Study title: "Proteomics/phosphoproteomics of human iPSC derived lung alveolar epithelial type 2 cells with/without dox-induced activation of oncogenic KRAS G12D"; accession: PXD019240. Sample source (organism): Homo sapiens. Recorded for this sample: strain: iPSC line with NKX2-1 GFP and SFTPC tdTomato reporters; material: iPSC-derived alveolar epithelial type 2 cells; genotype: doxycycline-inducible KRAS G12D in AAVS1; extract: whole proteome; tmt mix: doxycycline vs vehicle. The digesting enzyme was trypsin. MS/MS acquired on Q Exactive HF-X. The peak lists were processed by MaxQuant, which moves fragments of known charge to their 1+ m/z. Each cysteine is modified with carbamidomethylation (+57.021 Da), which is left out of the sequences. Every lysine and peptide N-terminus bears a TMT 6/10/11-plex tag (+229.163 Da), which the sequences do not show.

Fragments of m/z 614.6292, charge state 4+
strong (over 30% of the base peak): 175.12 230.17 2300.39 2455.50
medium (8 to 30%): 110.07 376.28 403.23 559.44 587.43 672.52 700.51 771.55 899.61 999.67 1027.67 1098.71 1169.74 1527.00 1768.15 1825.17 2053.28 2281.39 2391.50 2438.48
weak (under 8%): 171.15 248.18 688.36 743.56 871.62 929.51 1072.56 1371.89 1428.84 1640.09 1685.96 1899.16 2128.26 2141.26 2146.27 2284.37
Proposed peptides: {"KIAQQAAKLQGIDLDR": 0.99}
Monoisotopic mass: 2454.4891 Da | Error: -0.6 ppm | Matched intensity: 72% | Backbone bonds with an ion: 13 of 15 | From protein: DNA repair protein RAD50 (RAD50, Q92878) | Position in protein: 808-823 | Protein's organism: Homo sapiens | Precursor neutral mass: 2454.488 Da | Order not shown by the fragments: I12-D13, L14-D15
Labelled peaks:
175.12 y1
230.17 cleaved tag
403.23 y3
559.44 a1
587.43 b1
672.52 a2
688.36 y6
700.51 b2
743.56 a3
771.55 b3
871.62 a4
899.61 b4
929.51 y8
999.67 a5
1027.67 b5
1098.71 b6
1169.74 b7
1428.84 y11
1527.00 b8
1640.09 b9
1768.15 b10
1825.17 b11
2053.28 b13
2281.39 b15
2455.50 precursor